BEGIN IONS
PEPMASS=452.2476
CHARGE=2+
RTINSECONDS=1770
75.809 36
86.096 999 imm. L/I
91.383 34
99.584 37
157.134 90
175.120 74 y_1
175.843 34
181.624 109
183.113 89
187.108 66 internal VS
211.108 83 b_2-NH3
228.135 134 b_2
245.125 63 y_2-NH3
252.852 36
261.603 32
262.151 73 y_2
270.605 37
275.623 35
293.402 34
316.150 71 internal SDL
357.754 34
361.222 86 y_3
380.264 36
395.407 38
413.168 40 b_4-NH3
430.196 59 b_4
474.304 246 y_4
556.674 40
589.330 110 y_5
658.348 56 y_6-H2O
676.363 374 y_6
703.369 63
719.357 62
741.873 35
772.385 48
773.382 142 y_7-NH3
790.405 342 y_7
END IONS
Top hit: INSDLVSR
Certainty: 0.99
PTMs: none
Mass error: -1.7 ppm
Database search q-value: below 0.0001
Precursor neutral mass: 902.481 Da
Residues the ladder does not order: none

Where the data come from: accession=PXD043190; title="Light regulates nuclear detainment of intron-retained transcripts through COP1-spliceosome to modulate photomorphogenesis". The sample derives from Arabidopsis thaliana. Sample conditions: genotype: DCS1 overexpression (YFP tag); treatment: immunoprecipitation bait DCS1 (YFP tag). The peptides result from digestion with trypsin. The instrument in this experiment was Orbitrap Fusion; ions were fragmented by HCD.